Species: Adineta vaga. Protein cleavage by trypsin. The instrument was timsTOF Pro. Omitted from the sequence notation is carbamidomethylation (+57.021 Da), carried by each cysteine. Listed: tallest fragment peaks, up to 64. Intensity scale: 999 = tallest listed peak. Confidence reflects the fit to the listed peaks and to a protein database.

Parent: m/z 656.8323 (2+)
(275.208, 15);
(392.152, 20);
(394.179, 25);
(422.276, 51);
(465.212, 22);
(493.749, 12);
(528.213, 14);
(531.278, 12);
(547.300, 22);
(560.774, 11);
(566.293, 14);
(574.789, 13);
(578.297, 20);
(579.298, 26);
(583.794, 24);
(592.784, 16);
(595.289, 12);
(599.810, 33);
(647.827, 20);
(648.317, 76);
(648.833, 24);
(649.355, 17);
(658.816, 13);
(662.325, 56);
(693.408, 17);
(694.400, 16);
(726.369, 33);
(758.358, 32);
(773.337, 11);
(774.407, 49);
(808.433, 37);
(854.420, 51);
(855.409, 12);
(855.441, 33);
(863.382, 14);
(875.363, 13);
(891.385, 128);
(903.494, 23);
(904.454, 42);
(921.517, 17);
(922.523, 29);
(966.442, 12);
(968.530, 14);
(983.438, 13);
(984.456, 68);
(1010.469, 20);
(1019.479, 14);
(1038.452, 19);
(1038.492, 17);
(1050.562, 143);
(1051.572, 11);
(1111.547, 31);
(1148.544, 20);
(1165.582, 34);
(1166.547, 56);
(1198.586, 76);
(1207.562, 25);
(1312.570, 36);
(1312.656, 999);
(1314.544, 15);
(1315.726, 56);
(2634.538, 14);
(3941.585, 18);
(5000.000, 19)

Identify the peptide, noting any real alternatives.
* FDEIDRDFKK (0.99)

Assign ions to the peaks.
275.208 = y2, 392.152 = b3, 422.276 = y3, 547.300 = int RDFK, 574.789 = y9-NH3++, 647.827 = prec-H2O++, 648.317 = prec-NH3++, 693.408 = y5, 808.433 = y6, 891.385 = b7, 921.517 = y7, 1038.452 = b8, 1050.562 = y8, 1051.572 = y8 13C, 1148.544 = b9-H2O, 1165.582 = y9, 1166.547 = b9, 1312.656 = prec